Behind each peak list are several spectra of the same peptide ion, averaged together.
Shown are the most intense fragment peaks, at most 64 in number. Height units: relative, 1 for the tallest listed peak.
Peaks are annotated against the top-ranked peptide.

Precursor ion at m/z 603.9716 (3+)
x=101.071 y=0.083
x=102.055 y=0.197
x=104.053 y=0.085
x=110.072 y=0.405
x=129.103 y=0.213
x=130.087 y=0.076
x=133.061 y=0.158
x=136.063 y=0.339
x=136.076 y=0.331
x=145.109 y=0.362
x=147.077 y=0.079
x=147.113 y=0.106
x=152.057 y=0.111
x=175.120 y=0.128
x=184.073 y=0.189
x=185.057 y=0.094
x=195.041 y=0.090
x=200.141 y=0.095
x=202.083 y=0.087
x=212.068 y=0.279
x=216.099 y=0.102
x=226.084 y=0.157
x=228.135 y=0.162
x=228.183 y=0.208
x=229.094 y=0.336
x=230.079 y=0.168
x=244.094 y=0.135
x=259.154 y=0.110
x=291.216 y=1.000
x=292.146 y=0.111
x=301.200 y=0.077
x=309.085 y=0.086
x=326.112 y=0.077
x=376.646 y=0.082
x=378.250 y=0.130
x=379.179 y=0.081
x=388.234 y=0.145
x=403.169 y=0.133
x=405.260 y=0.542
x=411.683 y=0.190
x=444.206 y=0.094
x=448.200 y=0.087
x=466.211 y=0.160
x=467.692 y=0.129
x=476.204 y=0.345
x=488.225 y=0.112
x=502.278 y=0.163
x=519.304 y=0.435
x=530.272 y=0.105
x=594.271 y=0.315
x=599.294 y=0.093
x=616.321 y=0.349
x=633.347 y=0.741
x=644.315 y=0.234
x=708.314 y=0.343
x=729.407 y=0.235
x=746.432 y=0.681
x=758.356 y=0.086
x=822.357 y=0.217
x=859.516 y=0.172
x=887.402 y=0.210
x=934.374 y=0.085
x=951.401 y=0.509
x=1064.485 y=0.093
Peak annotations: {"101.071": "immonium Q", "102.055": "immonium E", "104.053": "immonium M", "145.109": "whole tag", "200.141": "int IN-CO", "216.099": "int SQ", "226.084": "int NE-H2O", "228.135": "int IN", "229.094": "int NN", "244.094": "int NE", "291.216": "y1+", "292.146": "b1+", "379.179": "b2+", "388.234": "y2-NH3+", "405.260": "y2+", "448.200": "b3-H2O+", "466.211": "b3+", "502.278": "y3-NH3+", "519.304": "y3+", "530.272": "b4-CH4SO+", "594.271": "b4+", "616.321": "y4-NH3+", "633.347": "y4+", "644.315": "b5-CH4SO+", "708.314": "b5+", "729.407": "y5-NH3+", "746.432": "y5+", "758.356": "b6-CH4SO+", "822.357": "b6+", "859.516": "y6+", "887.402": "b7-CH4SO+", "934.374": "b7-NH3+", "951.401": "b7+", "1064.485": "b8+"}
Top hit: [iTRAQ4plex]-M[Oxidation]SSQNNEIINNNK[iTRAQ4plex]
Assignment confidence: 0.99
Competing matches: -
Modified residues: an iTRAQ 4-plex tag on the N-terminus, oxidation on M1 and an iTRAQ 4-plex tag on K13; Elemental formula: C67[13C]6H124N22[15N]2O27S; Calculated mass: 1808.8930 Da; Matched intensity: 65%; Order taken from the database: none

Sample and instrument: Species of origin: Plasmodium falciparum. Fragmentation = HCD.